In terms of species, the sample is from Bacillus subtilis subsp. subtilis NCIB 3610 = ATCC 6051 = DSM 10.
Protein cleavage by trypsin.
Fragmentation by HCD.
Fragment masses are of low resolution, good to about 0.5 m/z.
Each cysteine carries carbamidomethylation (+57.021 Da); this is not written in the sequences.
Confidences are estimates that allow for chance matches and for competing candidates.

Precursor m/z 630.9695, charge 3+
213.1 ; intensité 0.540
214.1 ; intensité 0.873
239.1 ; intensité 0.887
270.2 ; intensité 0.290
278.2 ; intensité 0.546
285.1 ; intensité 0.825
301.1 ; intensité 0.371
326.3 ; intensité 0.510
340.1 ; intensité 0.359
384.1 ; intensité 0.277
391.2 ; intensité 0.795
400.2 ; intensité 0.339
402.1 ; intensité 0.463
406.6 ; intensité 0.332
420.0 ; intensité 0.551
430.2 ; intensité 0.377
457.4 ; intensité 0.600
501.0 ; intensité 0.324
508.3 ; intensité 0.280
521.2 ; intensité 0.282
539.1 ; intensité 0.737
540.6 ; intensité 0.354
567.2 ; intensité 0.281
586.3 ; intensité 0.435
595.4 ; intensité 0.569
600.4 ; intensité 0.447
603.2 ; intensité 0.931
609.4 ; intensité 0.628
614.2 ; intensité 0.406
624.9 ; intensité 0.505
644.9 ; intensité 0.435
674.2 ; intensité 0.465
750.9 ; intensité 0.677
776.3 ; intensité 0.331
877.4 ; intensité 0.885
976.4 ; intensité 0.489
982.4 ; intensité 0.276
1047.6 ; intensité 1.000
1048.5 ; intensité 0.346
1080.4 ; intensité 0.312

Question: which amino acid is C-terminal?
K, that is, lysine.

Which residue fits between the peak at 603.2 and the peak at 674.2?
A residue mass of 71.0, that of alanine (A), matches the observed gap of 71.0.

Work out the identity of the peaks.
{"y2 +MK": 278.2, "y3 +I": 391.2, "y5 +PD": 603.2, "y6 +A": 674.2, "y10": 982.4, "y17++": 877.4, "b2 +HT": 239.1, "b3 +Y": 402.1, "b4 +H": 539.1, "b4++": 270.2, "b11": 1080.4, "b11++": 540.6, "b12++ +H": 609.4, "b13++ +A": 644.9, "b15++ +PD": 750.9, "b15+++": 501.0, "b3-H2O": 384.1, "b4-H2O": 521.2, "precursor-H2O+++": 624.9}

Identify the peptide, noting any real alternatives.
HTYHIEGAGGGHAPDIMK
How sure: firm